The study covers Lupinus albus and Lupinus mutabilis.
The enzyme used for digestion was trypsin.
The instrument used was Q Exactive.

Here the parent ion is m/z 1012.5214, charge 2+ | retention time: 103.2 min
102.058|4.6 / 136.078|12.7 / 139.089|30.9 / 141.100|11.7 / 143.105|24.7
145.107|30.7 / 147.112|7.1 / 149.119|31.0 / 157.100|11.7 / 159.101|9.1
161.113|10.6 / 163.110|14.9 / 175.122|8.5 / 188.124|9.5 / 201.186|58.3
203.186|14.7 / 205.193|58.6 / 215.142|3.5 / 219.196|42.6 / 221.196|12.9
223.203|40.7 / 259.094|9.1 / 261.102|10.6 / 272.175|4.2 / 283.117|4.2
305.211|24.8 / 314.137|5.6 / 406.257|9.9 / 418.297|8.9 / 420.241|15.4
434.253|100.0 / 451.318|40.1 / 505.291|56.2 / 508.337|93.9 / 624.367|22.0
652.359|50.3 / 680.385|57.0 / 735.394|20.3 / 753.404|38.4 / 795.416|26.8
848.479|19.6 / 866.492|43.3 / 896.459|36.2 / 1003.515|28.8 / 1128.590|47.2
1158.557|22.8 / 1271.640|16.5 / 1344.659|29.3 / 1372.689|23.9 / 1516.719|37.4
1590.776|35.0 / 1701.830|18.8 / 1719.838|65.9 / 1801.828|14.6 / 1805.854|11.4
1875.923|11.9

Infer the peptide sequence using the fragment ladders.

With m/z 1012.5214 and charge 2+, the precursor has a neutral mass of 2023.028 Da.

Starting from water plus a proton (19.018), the y series reads from the C-terminus:
y1 451.318: +432.300 = K(+304.21)
y2 508.337: +57.019 = G
y4 680.385: +172.048 = maybe D + G; order not shown
y5 795.416: +115.031 = D
y6 896.459: +101.043 = T
y8 1158.557: +262.098 = maybe C(+45.99) + L/I, or D + F, or M + M; order not shown
y9 1271.640: +113.083 = L/I
y10 1372.689: +101.049 = T
y12 1590.776: +218.087 = maybe A + F, or A + M(+15.99), or M + S; order not shown
Last y ion to whole peptide (MH+): 433.26 = E with the terminal +304.21

b ions read from the N-terminal end; the starting point is a proton (1.007):
b1 434.253: +433.246 = E with the terminal +304.21
b2 505.291: +71.038 = A
b3 652.359: +147.068 = F
b4 753.404: +101.045 = T
b5 866.492: +113.088 = L/I
b7 1128.590: +262.098 = maybe C(+45.99) + L/I, or D + F, or M + M; order not shown
b9 1344.659: +216.069 = maybe D + T, or E + S; order not shown
b11 1516.719: +172.060 = maybe D + G; order not shown
From the last b ion to the whole peptide (MH+ - H2O): 489.31 = maybe G + K(+304.21); order not shown

That gives [+304.2054]-EAFTL(262.098 Da)TD(172.060 Da)GK[+304.2054]; these steps do not settle the rest. L = Leu or Ile.

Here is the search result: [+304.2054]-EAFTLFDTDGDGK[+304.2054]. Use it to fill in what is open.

Gap 262.098 -> FD (262.095)
Gap 172.060 -> GD (172.048)
Calculated mass 2023.036 Da; observed 2023.028 Da.

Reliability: 0.99
Ions assigned:
intact tag	305.21
a1	406.26
b1	434.25
y1	451.32
b2	505.29
y2	508.34
a3	624.37
b3	652.36
y4	680.39
b4-H2O	735.39
b4	753.40
y5	795.42
b5-H2O	848.48
b5	866.49
y6	896.46
parent-H2O++	1003.52
b7	1128.59
y8	1158.56
y9	1271.64
b9	1344.66
y10	1372.69
b11	1516.72
y12	1590.78